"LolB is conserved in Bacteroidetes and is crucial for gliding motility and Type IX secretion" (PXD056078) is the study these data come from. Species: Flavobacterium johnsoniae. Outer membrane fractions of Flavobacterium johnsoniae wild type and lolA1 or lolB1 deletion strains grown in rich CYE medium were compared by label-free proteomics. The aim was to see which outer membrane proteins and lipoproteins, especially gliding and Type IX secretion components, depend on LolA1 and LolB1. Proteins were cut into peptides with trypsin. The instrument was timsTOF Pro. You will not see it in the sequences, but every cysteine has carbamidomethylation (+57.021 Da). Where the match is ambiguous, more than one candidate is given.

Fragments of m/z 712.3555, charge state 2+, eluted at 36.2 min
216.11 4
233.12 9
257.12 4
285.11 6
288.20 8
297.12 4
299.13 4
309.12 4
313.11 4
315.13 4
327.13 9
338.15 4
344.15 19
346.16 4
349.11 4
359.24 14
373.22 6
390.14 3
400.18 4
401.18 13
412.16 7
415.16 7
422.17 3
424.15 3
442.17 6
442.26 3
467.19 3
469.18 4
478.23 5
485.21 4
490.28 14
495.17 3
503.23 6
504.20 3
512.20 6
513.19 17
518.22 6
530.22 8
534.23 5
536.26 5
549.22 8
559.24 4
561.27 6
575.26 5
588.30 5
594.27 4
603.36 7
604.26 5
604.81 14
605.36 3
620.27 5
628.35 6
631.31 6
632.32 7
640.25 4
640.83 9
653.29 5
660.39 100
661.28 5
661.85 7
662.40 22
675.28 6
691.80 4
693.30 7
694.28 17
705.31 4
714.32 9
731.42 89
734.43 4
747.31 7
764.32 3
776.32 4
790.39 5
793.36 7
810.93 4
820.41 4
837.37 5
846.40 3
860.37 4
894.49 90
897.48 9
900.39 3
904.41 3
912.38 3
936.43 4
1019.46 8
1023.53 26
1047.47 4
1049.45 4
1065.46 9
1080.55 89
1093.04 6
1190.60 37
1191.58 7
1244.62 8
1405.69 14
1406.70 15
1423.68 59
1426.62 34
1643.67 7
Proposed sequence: SGAQGEYAGLMAIR
Estimated confidence: confident, 99%
Could also be: n/a
Modified residues: none; Formula: C60H98N18O20S; Precursor mass error: +2.7 ppm; Share of listed intensity explained: 52%; Bond coverage: 9 of 13; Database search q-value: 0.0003; Protein: Glycine dehydrogenase (decarboxylating) (gcvP, A5FMT0); Residues: 563-576; Protein's organism: Flavobacterium johnsoniae; Neutral mass: 1422.696 Da; Cleavage: one end was not made by the enzyme; Residues whose order the peaks leave open: S1-A3, A12-R14
Fragment ions: 257.12 (internal GAQ) | 327.13 (b4-NH3) | 344.15 (b4) | 359.24 (y3) | 401.18 (b5) | 490.28 (y4) | 513.19 (b6-NH3) | 530.22 (b6) | 603.36 (y5) | 604.81 (y11^2+) | 660.39 (y6) | 675.28 (b7-H2O) | 731.42 (y7) | 764.32 (b8) | 894.49 (y8) | 1023.53 (y9) | 1047.47 (b11-H2O) | 1065.46 (b11) | 1080.55 (y10) | 1190.60 (y11-H2O) | 1191.58 (y11-NH3)